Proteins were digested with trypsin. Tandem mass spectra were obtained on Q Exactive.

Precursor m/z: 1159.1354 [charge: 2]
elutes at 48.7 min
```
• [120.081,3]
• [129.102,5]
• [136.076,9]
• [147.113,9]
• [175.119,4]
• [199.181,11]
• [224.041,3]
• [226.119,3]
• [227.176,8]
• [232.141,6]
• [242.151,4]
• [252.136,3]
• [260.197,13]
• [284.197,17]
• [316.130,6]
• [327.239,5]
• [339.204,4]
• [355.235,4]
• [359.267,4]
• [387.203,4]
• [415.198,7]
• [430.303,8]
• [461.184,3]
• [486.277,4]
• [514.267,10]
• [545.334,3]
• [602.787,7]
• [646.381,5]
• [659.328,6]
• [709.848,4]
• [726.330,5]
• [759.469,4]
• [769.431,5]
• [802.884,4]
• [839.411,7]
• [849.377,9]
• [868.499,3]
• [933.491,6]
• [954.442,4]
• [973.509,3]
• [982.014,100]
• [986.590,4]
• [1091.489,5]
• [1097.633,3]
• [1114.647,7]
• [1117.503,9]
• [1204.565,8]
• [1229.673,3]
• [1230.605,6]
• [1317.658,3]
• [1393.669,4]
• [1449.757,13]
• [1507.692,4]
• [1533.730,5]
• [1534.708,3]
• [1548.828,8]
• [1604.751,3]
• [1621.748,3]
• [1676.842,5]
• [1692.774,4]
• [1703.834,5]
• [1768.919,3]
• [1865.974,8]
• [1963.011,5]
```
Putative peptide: LIGAPPGYVGYDQGGLLTDAVLK
ID confidence: 45%
Not ruled out: LIGAPPGYVGYDQGGLLTDAVIK (45%)
Neutral mass: 2316.256 Da
Assigned peaks (first sequence): 147.11 y1 | 260.20 y2 | 359.27 y3 | 430.30 y4 | 545.33 y5 | 646.38 y6 | 759.47 y7 | 986.59 y10 | 1114.65 y11 | 1229.67 y12 | 1449.76 y14 | 1548.83 y15 | 1768.92 y17 | 1865.97 y18 | 933.49 y18^2 | 1963.01 y19 | 982.01 y19^2 | 227.18 b2 | 284.20 b3 | 355.24 b4 | 769.43 b8 | 868.50 b9 | 129.10 y1-18 | 1097.63 y11-17 | 973.51 y19-17^2 | 199.18 a2 | 327.24 a4 | 226.12 internal-GAP | 242.15 internal-IGA | 252.14 internal-PPG | 339.20 internal-IGAP | 415.20 internal-PPGY | 514.27 internal-PPGYV | 136.08 imm. Y
Apparently also in the isolation window: EWYFANNYIYDLGHNADGR/2 at m/z 1159.52, with 175.12 y1 | 232.14 y2 | 316.13 b2 | 726.33 y7 | 839.41 y8 | 954.44 y9 | 1117.50 y10 | 1507.69 y13 | 1621.75 y14 | 1692.77 y15